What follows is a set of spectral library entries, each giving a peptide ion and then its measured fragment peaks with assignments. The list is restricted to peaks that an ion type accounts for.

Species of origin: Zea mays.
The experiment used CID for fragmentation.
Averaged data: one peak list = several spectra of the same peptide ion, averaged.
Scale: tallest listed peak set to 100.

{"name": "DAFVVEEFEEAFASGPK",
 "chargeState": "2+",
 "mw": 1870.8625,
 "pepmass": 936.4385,
 "mass": [301.180,334.133,388.212,405.207,433.200,459.248,504.273,532.268,606.316,633.315,661.309,677.352,720.327,769.860,772.340,790.351,806.391,843.395,1066.456,1082.500,1195.498,1211.542,1340.586,1439.651],
 "int": [10,82,16,12,100,23,12,48,33,8,37,28,8,9,7,32,40,11,10,48,6,32,39,26],
 "assignment": ["y3+","b3+","y4+","a4+","b4+","y5+","a5+","b5+","y6+","a6+","b6+","y7+","y13++","y14++","b7-H2O+","b7+","y8+","y15++","b9+","y10+","b10+","y11+","y12+","y13+"]}
Match probability: 0.99

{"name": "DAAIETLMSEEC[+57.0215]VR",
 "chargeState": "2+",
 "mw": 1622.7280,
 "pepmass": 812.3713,
 "mass": [258.104,343.195,371.186,434.212,500.227,563.250,583.263,601.273,692.293,696.346,714.357,719.327,761.319,779.324,803.354,845.396,910.363,932.425,1023.447,1124.493,1253.535],
 "int": [31,14,32,12,26,20,29,38,28,43,25,11,8,92,20,18,100,10,38,44,42],
 "assignment": ["b3+","a4+","b4+","y3+","b5+","y4+","b6-H2O+","b6+","y5+","b7-H2O+","b7+","y12++","y6-H2O+","y6+","precursor-H2O++","b8+","y7+","b9+","y8+","y9+","y10+"]}
Match probability: 0.99